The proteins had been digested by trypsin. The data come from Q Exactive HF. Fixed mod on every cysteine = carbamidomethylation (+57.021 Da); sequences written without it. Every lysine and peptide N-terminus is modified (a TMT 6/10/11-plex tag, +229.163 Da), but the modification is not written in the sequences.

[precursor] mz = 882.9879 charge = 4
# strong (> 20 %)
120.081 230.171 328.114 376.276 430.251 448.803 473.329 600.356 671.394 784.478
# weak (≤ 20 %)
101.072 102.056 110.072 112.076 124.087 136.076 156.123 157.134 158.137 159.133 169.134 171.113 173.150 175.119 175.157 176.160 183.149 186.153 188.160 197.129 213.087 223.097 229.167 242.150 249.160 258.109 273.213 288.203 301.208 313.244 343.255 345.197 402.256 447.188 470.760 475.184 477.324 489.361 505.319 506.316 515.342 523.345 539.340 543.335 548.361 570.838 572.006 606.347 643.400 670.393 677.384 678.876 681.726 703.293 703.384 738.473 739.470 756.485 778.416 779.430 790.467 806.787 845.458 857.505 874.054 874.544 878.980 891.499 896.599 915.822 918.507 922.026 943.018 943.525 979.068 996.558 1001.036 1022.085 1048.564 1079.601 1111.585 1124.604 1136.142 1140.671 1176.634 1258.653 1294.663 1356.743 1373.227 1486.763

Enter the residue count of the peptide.
23 residues long.

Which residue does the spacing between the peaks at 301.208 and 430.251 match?
Observed 129.043, residue mass 129.043, matched to glutamate (E).

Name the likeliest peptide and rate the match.
  AELGALPDDFIDSLEKTDEDKYK	confident

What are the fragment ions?
* 102.06 = imm. E
* 120.08 = imm. F
* 136.08 = imm. Y
* 171.11 = internal LG
* 213.09 = internal PD
* 230.17 = intact tag
* 242.15 = internal LGA
* 273.21 = a1
* 301.21 = b1
* 328.11 = internal PDD
* 376.28 = y1
* 402.26 = a2
* 430.25 = b2
* 448.80 = y3^2+
* 475.18 = internal PDDF
* 506.32 = y4^2+
* 515.34 = a3
* 539.34 = y2
* 543.34 = b3
* 570.84 = y5^2+
* 572.01 = y8^3+
* 600.36 = b4
* 643.40 = a5
* 671.39 = b5
* 678.88 = y7^2+
* 681.73 = y11^3+
* 703.29 = internal PDDFID
* 703.38 = internal EKTD
* 756.49 = a6
* 784.48 = b6
* 806.79 = y14^3+
* 857.51 = y8^2+
* 896.60 = y3
* 915.82 = y17^3+
* 922.03 = y9^2+
* 996.56 = b8
* 1022.09 = y11^2+
* 1079.60 = y12^2+
* 1111.59 = b9
* 1136.14 = y13^2+
* 1140.67 = y5
* 1258.65 = b10
* 1356.74 = y7
* 1373.23 = y17^2+
* 1486.76 = b12

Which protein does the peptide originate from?
Neurolysin, mitochondrial (Nln, Q91YP2), residues 218 to 240.